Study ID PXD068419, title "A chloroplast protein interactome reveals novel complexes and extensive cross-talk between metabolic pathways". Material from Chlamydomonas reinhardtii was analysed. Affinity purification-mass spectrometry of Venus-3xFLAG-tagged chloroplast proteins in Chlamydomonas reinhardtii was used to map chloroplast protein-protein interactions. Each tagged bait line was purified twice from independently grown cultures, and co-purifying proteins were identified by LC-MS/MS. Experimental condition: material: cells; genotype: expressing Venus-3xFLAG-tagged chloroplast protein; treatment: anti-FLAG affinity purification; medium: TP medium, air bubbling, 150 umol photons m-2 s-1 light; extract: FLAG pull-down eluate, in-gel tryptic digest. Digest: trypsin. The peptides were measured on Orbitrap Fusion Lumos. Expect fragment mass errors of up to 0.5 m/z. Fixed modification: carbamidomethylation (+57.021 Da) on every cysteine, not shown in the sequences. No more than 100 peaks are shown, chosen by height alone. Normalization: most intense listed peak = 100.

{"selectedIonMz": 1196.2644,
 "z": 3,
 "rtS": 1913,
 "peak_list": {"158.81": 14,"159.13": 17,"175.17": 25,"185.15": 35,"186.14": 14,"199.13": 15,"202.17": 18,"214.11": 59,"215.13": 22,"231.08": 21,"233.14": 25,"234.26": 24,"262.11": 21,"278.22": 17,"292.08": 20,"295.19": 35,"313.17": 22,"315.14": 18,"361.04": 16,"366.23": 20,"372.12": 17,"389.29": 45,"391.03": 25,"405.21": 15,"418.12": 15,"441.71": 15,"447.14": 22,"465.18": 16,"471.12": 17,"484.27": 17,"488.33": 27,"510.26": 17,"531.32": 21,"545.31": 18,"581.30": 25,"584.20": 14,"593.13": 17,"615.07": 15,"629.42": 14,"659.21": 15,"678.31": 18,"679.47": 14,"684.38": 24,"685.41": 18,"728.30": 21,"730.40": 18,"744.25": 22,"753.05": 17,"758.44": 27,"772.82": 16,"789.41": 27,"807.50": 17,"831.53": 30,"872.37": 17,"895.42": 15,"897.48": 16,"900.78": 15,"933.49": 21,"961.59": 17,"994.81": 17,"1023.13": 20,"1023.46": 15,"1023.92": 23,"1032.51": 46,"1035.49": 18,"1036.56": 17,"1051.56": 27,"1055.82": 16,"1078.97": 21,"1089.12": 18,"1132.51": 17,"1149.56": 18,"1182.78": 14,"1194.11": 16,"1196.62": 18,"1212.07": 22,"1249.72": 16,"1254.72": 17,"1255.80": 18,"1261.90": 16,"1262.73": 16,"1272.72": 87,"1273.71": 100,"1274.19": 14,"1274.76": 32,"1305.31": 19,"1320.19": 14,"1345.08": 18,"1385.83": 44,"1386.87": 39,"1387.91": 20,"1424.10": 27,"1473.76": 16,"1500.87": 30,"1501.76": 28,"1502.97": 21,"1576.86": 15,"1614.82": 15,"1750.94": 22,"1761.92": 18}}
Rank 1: FM[+15.9949]CTQGTLLVLDEPTNHLDIPSKETLEEAIR
Confidence: 99%
Modified residues: oxidation on M2
Theoretical neutral mass: 3585.7695 Da
Precursor mass error: +0.5 ppm
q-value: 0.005
From protein: ABC transporter domain-containing protein (CHLRE_08g372250v5, A0A2K3DH98)
Measured neutral mass: 3585.771 Da
Order not fixed by the main ion series: F1-M2, C3-Q5, T7-E13, P14-N16, H17-L18, P21-E24, L26-E27, A29-I30
Fragment annotation: [(175.17, "y1+"), (295.19, "b2+"), (488.33, "y4+"), (684.38, "b5+"), (730.40, "y6+"), (807.50, "y14++ or y21+++"), (831.53, "y7+"), (1032.51, "y18++"), (1051.56, "b9-NH3+"), (1254.72, "y11-H2O+"), (1272.72, "y11+"), (1305.31, "b23-H2O++"), (1385.83, "y12+"), (1386.87, "y12+ isotope"), (1424.10, "y25++"), (1500.87, "y13+"), (1501.76, "y13+ isotope"), (1614.82, "b28++"), (1750.94, "y15+")]